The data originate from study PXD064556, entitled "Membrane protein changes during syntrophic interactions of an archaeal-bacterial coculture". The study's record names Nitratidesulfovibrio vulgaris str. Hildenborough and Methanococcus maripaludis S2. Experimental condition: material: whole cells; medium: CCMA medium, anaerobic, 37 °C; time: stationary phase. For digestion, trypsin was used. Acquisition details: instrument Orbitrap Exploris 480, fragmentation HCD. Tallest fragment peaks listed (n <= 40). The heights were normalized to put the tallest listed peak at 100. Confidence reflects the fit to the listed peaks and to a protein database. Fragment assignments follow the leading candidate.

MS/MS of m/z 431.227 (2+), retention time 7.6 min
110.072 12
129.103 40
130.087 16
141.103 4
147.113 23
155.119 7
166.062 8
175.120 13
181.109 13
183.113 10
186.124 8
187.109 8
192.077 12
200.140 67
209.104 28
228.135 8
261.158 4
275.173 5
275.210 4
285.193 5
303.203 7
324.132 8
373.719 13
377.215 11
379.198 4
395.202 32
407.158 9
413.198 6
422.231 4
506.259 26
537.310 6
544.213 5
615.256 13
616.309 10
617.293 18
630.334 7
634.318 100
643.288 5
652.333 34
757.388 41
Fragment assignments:
mz,ion
175.120,y1
377.215,y3
506.259,y4
634.318,y5
228.135,b2
616.309,y5-H2O
617.293,y5-NH3
200.140,a2
Interpretation: NIQETTR (almost certain, 98%)
Calculated monoisotopic mass: 860.4352 Da
Matched intensity: 39%
Bond coverage: 4 of 6
Protein: Methyl-accepting chemotaxis protein (DVU_1884, Q72AV6)
Location: 692-698
Order not fixed by the main ion series: N1-I2